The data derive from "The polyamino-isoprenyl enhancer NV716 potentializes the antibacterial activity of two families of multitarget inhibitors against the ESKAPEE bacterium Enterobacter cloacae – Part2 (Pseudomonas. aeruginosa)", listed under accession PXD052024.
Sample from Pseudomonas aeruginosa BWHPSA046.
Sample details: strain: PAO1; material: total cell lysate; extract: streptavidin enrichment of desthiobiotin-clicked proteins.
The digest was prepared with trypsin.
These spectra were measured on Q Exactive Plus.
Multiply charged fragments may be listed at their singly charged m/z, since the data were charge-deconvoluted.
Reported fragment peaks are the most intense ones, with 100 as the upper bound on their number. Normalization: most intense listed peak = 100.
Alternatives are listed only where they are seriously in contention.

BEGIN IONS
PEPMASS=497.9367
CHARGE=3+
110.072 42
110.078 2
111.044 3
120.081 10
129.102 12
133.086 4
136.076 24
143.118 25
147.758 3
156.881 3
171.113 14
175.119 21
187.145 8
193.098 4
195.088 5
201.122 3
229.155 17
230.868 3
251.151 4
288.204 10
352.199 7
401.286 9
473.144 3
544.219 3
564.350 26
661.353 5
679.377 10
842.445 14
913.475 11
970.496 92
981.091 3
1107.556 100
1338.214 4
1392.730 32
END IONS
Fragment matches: 110.072 [imm. H], 136.076 [imm. Y], 143.118 [a2], 171.113 [b2], 175.119 [y1], 195.088 [internal HG], 251.151 [internal IH], 288.204 [y2], 352.199 [internal TIH], 401.286 [y3], 564.350 [y4], 661.353 [y11++], 679.377 [y5], 842.445 [y6], 913.475 [y7], 970.496 [y8], 1107.556 [y9], 1392.730 [y12]
Match: VATIHGAYDYLLR
Certainty: 0.99
Monoisotopic mass: 1490.7882 Da
Precursor mass error: +0.1 ppm
Intensity explained: 84%
Bonds covered: 11 of 12
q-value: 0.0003
Observed mass: 1490.788 Da
Residues whose order the peaks leave open: T3-I4